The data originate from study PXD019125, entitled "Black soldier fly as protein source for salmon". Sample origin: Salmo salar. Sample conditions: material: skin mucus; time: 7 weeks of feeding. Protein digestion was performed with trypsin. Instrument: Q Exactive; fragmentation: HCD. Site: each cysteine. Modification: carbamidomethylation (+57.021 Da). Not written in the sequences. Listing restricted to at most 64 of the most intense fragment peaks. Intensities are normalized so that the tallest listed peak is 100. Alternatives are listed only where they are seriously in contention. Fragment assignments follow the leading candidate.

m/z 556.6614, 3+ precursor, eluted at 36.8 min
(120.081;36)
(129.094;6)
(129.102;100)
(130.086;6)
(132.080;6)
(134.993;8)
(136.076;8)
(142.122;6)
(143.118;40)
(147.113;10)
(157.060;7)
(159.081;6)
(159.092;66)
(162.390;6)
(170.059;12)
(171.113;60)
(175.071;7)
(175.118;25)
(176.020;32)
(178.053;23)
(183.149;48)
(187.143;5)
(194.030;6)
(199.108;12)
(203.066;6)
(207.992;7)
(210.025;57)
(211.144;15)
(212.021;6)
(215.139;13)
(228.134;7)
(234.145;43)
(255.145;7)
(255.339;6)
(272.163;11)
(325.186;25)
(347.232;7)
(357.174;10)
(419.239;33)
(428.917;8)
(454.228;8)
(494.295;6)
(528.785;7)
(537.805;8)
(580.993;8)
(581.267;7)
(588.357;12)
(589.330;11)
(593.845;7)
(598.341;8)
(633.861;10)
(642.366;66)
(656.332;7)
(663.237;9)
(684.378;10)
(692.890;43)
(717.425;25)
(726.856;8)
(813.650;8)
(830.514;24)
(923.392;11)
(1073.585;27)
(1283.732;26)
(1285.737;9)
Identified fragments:
129.102,y1-H2O
130.086,y1-NH3
143.118,a2
147.113,y1
171.113,b2
234.145,y2
272.163,internal-GIT
325.186,internal-PLN
347.232,y3
357.174,internal-LNE
454.228,internal-PLNE
528.785,y9-NH3 2+
589.330,y5
593.845,y10 2+
633.861,y11-NH3 2+
642.366,y11 2+
684.378,y12-NH3 2+
692.890,y12 2+
717.425,y6
830.514,y7
1073.585,y9
1283.732,y11
Sequences that fit:
1. LGITPLNELKQNLSK	50%
2. LGITPLNELKQNISK	50%
Observed mass: 1666.962 Da